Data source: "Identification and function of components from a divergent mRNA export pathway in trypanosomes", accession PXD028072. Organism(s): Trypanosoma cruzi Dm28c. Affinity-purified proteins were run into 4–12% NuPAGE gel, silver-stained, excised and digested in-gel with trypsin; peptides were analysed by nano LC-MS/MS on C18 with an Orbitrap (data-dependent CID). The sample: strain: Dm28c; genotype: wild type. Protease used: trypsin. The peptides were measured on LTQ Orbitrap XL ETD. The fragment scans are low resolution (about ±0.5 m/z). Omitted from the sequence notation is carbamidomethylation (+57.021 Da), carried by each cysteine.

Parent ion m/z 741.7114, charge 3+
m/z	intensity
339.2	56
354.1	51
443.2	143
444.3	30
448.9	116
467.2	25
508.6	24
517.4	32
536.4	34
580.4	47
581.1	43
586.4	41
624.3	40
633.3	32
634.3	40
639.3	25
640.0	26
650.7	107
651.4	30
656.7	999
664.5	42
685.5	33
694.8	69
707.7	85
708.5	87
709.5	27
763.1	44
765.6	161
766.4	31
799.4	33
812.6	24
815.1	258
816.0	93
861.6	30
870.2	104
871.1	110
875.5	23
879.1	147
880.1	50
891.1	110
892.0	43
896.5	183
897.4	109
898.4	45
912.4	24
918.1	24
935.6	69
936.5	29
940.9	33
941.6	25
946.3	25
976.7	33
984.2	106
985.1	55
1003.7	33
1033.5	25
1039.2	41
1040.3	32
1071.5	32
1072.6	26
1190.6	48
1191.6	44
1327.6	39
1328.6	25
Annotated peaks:
| m/z | ion |
|---|---|
| 443.2 | y(5) |
| 685.5 | y(7) +IE |
| 799.4 | y(8) +N |
| 896.5 | y(9) +P |
| 448.9 | y(9)(2+) |
| 1033.5 | y(10) +H |
| 517.4 | y(10)(2+) |
| 639.3 | y(12)(2+) +LM |
| 707.7 | y(13)(2+) +H |
| 765.6 | y(14)(2+) +D |
| 815.1 | y(15)(2+) +V |
| 879.1 | y(16)(2+) +Q |
| 935.6 | y(17)(2+) +L |
| 984.2 | y(18)(2+) +P |
| 656.7 | y(18)(3+) |
| 354.1 | b(3) +(fo)-IDP |
| 467.2 | b(4) +L |
| 1190.6 | b(10) |
| 1327.6 | b(11) +H |
| 664.5 | b(11)(2+) |
| 891.1 | b(15)(2+) |
| 1039.2 | b(19)(2+) |
| 650.7 | y(18)-H2O(3+) or y(18)-NH3(3+) |
| 870.2 | y(16)-H2O(2+) or y(16)-NH3(2+) |
| 444.3 | y(5) iso1 |
| 897.4 | y(9) iso1 |
| 1191.6 | b(10) iso1 |
| 1328.6 | b(11) iso1 |
Hits:
1. (fo)-IDPLQVDHLMHPNIEPGAAK (0.85)
Matched intensity: 69%
Backbone bonds with an ion: 13 of 19
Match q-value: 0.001
From protein: pyruvate, phosphate dikinase (TCDM_00696, V5BBD4)
Protein positions: 396-415
Taxon: Trypanosoma cruzi
Residues whose order the peaks leave open: I1-D2, L9-M10, I14-E15, P16-A19